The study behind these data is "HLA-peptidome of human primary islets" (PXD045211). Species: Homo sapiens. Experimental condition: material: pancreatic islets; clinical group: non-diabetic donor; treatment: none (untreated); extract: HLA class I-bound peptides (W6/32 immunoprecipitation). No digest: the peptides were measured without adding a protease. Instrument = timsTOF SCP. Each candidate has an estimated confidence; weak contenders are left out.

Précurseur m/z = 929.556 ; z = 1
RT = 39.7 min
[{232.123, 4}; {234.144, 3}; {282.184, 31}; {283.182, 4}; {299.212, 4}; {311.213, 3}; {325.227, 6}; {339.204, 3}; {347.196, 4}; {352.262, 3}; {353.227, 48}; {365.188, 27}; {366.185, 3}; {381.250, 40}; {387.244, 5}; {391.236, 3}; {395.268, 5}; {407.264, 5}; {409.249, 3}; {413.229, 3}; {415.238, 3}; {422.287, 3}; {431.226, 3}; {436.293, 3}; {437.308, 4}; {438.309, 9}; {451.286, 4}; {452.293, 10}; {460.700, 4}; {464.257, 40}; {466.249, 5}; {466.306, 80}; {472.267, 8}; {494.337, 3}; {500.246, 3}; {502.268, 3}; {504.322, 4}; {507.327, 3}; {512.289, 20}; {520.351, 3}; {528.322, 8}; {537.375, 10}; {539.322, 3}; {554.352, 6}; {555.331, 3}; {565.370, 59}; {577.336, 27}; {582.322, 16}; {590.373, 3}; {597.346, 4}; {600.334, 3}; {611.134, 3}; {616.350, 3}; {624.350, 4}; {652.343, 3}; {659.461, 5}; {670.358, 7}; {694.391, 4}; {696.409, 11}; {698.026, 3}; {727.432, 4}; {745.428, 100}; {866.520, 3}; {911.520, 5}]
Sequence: ALPALVMSK
Est. probability: 99%
Other possibilities: nothing close
Mods: none
Monoisotopic mass: 928.5416 Da
Share of listed intensity explained: 75%
Bond coverage: 6 of 8
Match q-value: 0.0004
Observed mass: 928.549 Da
Residues whose order the peaks leave open: A1-L2, S8-K9
Labelled peaks: y2 234.144 | b3 282.184 | b3 isotope 283.182 | a4 325.227 | b4 353.227 | y3 365.188 | y3 isotope 366.185 | internal PALV 381.250 | internal LPAL 395.268 | internal ALVM 415.238 | a5 438.309 | y4 464.257 | b5 466.306 | internal PALVM 512.289 | a6 537.375 | b6 565.370 | y5 577.336 | b7 696.409 | y7-H2O 727.432 | y7 745.428 | prec-H2O 911.520